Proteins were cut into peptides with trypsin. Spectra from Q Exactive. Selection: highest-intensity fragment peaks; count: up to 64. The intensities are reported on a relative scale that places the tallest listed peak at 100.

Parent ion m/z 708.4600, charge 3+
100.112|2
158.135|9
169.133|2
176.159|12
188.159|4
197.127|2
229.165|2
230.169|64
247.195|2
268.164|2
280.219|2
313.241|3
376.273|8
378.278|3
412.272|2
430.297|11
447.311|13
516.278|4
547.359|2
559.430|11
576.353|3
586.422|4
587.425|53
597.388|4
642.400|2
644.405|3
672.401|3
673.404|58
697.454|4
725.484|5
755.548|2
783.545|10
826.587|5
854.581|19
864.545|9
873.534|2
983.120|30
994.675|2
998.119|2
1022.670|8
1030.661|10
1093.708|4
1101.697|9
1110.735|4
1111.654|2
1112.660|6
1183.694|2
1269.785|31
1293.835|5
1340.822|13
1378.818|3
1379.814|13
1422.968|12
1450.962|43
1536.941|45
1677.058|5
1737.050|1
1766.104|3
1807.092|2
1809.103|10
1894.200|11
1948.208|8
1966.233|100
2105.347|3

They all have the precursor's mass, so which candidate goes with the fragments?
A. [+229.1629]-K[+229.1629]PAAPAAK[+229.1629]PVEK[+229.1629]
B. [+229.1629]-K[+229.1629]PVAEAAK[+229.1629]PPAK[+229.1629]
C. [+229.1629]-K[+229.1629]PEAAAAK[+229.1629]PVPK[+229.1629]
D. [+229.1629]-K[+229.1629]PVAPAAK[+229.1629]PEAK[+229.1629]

Chosen: D ([+229.1629]-K[+229.1629]PVAPAAK[+229.1629]PEAK[+229.1629]). Match counts for b and y ions: 4 for A, 9 for B, 3 for C and 17 for D.

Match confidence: 99%
Fragment annotation:
* 169.133 = int(PV-28)
* 197.127 = int(PV)
* 230.169 = whole tag
* 268.164 = int(PVA)
* 376.273 = y1
* 447.311 = y2
* 547.359 = b7^2
* 559.430 = a1
* 576.353 = y3
* 587.425 = b1
* 597.388 = int(PAAK[+229.1629])
* 673.404 = y4
* 755.548 = a3
* 783.545 = b3
* 826.587 = a4
* 854.581 = b4
* 994.675 = a6
* 1022.670 = b6
* 1030.661 = y5
* 1093.708 = b7
* 1101.697 = y6
* 1269.785 = y8
* 1340.822 = y9
* 1422.968 = a8
* 1450.962 = b8
* 1536.941 = y11
* 1677.058 = b10